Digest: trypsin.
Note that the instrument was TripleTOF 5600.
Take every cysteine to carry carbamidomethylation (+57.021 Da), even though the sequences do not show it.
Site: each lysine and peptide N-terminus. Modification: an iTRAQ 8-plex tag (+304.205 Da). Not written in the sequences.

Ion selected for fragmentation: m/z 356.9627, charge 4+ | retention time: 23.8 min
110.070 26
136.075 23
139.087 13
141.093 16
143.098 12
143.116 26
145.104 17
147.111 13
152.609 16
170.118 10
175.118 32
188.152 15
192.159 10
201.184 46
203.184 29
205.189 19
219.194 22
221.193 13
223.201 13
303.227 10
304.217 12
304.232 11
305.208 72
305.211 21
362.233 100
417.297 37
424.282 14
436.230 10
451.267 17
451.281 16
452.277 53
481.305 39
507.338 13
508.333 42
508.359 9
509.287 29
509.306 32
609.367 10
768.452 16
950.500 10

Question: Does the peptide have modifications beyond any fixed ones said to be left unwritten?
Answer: Modifications to report: none.

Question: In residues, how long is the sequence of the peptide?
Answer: 9 residues.

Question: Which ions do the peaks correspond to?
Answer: 362.233 [b1] | 175.118 [y1] | 136.075 [immonium Y] | 305.211 [cleaved tag] | 451.267 [y3] | 950.500 [y7]

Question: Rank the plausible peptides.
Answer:
1) GLIDRDLYR 95%

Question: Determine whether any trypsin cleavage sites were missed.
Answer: 1 missed, following R5.

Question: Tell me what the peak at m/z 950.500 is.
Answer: Ion: y7. m/z: 950.500. Corresponds to the last 7 residues (IDRDLYR), charge 1+.

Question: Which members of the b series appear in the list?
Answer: b1.